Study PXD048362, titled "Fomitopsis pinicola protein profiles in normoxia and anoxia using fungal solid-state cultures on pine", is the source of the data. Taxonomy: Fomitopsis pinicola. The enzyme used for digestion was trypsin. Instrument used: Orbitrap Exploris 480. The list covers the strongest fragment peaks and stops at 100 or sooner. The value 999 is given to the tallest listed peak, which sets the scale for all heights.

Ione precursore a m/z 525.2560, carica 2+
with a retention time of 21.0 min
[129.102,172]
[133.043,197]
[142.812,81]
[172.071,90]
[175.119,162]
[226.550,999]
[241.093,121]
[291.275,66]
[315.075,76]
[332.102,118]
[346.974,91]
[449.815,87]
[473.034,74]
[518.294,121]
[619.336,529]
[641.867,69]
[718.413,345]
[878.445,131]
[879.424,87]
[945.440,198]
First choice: NGC(cam)VTETLR
Match confidence: 0.99
Also possible: none found
Calculated monoisotopic mass: 1048.4971 Da
Precursor error: +0.3 ppm
Explained intensity: 46%
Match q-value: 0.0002
Protein: Glycerol-3-phosphate dehydrogenase (FOMPIDRAFT_1021588, S8EMD3)
Precursor neutral mass: 1048.497 Da
Fragment matches: 133.043 -> imm(C(cam)), 172.071 -> b2+, 175.119 -> y1+, 315.075 -> b3-NH3+, 332.102 -> b3+, 518.294 -> y4+, 619.336 -> y5+, 718.413 -> y6+, 878.445 -> y7+